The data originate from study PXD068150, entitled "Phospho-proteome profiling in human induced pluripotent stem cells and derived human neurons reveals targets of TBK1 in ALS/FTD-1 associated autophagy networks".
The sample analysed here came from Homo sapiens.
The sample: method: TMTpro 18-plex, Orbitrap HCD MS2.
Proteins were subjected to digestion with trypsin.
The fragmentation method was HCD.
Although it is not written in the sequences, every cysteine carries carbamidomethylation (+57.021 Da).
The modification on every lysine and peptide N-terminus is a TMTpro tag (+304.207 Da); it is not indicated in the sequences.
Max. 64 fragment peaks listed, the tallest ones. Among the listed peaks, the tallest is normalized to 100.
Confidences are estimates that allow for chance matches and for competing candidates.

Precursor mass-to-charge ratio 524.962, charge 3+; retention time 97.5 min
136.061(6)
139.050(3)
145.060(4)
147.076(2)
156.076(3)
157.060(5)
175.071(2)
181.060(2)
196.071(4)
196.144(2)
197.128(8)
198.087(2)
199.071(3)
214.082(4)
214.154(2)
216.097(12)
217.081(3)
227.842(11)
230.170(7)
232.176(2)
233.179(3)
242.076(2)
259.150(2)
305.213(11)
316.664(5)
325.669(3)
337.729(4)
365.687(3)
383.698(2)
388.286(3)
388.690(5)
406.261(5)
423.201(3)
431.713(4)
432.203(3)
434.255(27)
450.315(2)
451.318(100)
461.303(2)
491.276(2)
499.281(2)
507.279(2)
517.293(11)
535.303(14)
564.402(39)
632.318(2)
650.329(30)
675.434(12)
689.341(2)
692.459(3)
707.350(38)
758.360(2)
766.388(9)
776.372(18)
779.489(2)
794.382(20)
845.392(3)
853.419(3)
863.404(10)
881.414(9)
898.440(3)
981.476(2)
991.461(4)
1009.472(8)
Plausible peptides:
#1 ETDGSSQIK, 99%
Matched intensity: 78%
Bond coverage: 8 of 8
Protein match: General transcription factor II-I (GTF2I, P78347)
Location: 983-991
Matched peaks: internal GS at 145.060; internal SS-CO at 147.076; internal SS-H2O at 157.060; internal SS at 175.071; internal SQ-H2O at 198.087; internal TD-H2O at 199.071; internal SQ at 216.097; internal TD at 217.081; cleaved tag at 305.213; a1 at 406.261; b1 at 434.255; y1 at 451.318; b2-H2O at 517.293; b2 at 535.303; y2 at 564.402; b3-H2O at 632.318; b3 at 650.329; y3-NH3 at 675.434; b4-H2O at 689.341; y3 at 692.459; b4 at 707.350; a5 at 766.388; b5-H2O at 776.372; y4 at 779.489; b5 at 794.382; a6 at 853.419; b6-H2O at 863.404; b6 at 881.414; a7 at 981.476; b7-H2O at 991.461; b7 at 1009.472